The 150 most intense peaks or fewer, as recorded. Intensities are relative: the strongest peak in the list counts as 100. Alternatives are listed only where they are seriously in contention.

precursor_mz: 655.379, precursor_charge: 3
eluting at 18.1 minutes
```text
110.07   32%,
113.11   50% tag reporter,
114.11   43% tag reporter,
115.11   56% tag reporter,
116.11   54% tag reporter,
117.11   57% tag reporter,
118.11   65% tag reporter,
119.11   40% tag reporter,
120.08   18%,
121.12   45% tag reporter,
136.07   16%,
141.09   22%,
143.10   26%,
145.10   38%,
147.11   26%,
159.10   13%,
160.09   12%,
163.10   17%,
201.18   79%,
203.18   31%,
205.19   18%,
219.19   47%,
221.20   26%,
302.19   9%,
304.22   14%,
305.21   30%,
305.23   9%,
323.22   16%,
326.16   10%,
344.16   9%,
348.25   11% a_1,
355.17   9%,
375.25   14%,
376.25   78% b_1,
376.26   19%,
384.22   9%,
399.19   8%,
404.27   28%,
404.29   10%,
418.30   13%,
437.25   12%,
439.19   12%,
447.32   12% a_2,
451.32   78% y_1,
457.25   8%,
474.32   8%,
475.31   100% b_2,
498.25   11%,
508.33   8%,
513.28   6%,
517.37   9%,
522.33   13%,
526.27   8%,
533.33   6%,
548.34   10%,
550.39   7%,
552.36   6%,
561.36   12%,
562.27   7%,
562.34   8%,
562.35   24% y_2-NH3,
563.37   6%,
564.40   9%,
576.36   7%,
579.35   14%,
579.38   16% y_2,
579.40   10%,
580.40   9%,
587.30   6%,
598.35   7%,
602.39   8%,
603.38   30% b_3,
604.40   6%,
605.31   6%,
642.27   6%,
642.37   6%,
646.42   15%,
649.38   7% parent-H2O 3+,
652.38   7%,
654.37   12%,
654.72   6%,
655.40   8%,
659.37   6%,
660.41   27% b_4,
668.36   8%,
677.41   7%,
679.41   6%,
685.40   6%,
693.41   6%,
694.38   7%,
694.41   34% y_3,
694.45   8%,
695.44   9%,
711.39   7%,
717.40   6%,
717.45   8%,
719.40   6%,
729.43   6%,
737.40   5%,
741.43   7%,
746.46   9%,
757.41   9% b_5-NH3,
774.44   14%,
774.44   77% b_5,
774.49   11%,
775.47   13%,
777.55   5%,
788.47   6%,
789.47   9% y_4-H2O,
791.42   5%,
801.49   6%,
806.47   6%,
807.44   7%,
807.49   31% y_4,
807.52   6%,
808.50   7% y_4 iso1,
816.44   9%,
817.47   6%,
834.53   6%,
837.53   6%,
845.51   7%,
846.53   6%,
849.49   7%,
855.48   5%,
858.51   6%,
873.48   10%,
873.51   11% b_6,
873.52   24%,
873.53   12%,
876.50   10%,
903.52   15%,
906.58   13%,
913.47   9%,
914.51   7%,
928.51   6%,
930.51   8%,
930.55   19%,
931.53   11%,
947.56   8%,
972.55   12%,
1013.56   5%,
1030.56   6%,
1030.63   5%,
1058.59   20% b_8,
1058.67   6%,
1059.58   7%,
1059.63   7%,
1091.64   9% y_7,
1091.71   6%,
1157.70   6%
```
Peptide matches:
1) (itraq8)-AVQGNVGQVLDQK(itraq8): 0.99
Modified residues: an iTRAQ 8-plex tag on the N-terminus and an iTRAQ 8-plex tag on K13
Elemental formula: C71[13C]14H146N24[15N]2O26
Monoisotopic mass: 1963.1312 Da
Explained intensity: 42%
Neutral mass: 1963.115 Da
Stretches of unproven order: G7-Q8

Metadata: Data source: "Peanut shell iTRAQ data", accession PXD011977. The biological material was derived from Arachis hypogaea. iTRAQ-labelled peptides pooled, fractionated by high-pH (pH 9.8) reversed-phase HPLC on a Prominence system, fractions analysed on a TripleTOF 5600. Sample conditions: run type: fraction series; material: shell; extract: high-pH reversed-phase peptide fraction; itraq channels: mixed treatment conditions. The proteins underwent trypsin digestion. Spectrometer: TripleTOF 5600.